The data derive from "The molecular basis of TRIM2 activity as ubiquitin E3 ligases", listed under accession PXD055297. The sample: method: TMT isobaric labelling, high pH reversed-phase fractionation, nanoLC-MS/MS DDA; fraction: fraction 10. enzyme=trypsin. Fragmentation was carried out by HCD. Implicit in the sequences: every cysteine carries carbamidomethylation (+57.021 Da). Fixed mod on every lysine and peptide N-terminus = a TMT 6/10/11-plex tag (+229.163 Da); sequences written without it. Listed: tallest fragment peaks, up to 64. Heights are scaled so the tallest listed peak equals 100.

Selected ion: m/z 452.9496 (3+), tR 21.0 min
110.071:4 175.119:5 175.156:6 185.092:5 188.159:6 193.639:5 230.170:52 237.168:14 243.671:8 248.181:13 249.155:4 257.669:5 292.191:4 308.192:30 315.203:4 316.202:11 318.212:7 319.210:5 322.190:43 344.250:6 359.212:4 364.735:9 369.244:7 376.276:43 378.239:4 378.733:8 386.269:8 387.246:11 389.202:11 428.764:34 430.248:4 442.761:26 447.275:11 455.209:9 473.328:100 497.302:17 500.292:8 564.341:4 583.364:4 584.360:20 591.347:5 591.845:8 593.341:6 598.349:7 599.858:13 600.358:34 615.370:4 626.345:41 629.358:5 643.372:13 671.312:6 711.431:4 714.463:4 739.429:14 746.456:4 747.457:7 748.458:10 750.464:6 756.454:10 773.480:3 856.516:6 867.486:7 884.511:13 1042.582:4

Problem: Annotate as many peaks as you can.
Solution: 193.639 b1²⁺; 230.170 tag ion; 237.168 y2²⁺; 249.155 b2-NH3²⁺; 257.669 b2²⁺; 322.190 b3²⁺; 376.276 y1; 378.733 b4²⁺; 386.269 b1; 442.761 b5²⁺; 447.275 precursor-NH3³⁺; 473.328 y2; 497.302 b2-NH3; 584.360 y3-NH3; 626.345 b3-NH3; 643.372 b3; 739.429 b4-NH3; 756.454 b4; 856.516 a5; 867.486 b5-NH3; 884.511 b5

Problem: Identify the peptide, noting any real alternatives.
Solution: RQELQPK (confident, 99%)

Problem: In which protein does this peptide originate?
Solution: Tubulin-specific chaperone C (Tbcc, Q8VCN9, Mus musculus), residues 127 to 133.

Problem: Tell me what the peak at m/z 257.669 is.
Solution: The peak at m/z 257.669 is the ion b2²⁺, which here means the first 2 residues (RQ), charge 2+.

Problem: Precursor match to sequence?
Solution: Error in ppm: -1.6 (calculated m/z 452.9503).

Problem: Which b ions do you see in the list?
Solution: b1, b2, b3, b4 and b5.